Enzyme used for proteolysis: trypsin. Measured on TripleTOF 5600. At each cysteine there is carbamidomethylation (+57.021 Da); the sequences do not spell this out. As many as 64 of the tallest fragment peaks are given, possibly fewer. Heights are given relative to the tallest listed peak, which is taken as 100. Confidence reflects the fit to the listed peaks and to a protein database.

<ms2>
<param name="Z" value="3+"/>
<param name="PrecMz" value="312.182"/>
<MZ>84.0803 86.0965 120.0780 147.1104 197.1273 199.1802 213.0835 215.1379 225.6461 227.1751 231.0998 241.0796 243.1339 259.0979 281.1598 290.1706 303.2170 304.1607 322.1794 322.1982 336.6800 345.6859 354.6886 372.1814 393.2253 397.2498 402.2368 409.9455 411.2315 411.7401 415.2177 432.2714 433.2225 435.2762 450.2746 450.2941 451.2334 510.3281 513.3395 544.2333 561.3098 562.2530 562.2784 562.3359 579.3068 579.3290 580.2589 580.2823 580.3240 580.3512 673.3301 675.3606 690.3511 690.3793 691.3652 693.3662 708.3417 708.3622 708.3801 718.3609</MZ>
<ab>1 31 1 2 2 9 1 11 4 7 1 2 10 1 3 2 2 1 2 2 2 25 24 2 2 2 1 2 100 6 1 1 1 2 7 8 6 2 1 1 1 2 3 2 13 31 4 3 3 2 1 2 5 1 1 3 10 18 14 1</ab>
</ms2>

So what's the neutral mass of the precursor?
933.524 Da, where the mass equals 3 times (m/z − 1.00728).

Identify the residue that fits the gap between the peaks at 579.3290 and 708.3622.
Difference 129.0332, in line with glutamate (E) (residue mass 129.0426).

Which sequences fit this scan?
ILEEFRK
P(correct): 99%
Next best: none found

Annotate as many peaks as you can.
K-17 immonium	84.0803
L/I immonium	86.0965
F immonium	120.0780
y1	147.1104
a2	199.1802
internal LE-28	215.1379
y3^2+	225.6461
b2	227.1751
internal LE	243.1339
y4-18^2+	281.1598
y4^2+	290.1706
y2	303.2170
y5-18^2+	345.6859
y5^2+	354.6886
y6^2+	411.2315
y3-18	432.2714
internal EFR	433.2225
y3	450.2746
y4-18	561.3098
y4	579.3290
y5-18	690.3511
y5	708.3622

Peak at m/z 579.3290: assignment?
m/z 579.3290 is due to y4, that is, the last 4 residues (EFRK), charge 1+.